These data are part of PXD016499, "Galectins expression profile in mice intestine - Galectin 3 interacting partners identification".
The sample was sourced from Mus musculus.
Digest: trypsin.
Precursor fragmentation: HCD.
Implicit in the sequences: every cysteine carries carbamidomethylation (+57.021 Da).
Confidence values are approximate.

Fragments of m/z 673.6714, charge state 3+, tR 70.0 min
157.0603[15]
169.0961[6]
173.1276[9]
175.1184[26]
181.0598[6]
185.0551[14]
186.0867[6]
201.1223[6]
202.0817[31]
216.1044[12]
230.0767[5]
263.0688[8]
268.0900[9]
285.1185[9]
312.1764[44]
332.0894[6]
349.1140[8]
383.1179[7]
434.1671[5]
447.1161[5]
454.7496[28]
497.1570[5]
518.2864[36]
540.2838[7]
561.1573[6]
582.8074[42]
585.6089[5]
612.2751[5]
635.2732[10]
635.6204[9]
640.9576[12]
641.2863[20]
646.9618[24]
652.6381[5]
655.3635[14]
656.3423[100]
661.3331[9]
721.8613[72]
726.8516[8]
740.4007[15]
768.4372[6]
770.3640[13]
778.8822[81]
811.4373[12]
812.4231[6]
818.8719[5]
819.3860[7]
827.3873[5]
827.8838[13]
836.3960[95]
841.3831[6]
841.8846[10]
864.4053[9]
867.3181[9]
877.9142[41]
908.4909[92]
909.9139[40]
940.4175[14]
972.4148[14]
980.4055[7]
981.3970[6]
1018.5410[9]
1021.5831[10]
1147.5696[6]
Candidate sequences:
#1 ANTM(ox)SNYSLLPASLLDHR, confident, 99%
PTMs: oxidation on M4; Molecular formula: C86H139N25O29S; Monoisotopic mass: 2017.9891 Da; Matched intensity: 23%; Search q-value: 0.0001; Source protein: Sulfotransferase 2B1 (Sult2b1, O35400); Measured neutral mass: 2017.992 Da; Order not shown by the fragments: A1-N2, T3-M4, S5-L9, S13-L14, L15-D16
Ions assigned: {"908.49": "y8", "312.18": "y2", "454.75": "y8 2+", "175.12": "y1", "740.40": "y6", "811.44": "y7", "1021.58": "y9", "867.32": "b8-H2O", "349.11": "internal-M(ox)SN", "980.41": "b9-H2O", "540.28": "y4", "186.09": "b2", "981.40": "b9-NH3", "434.17": "b4"}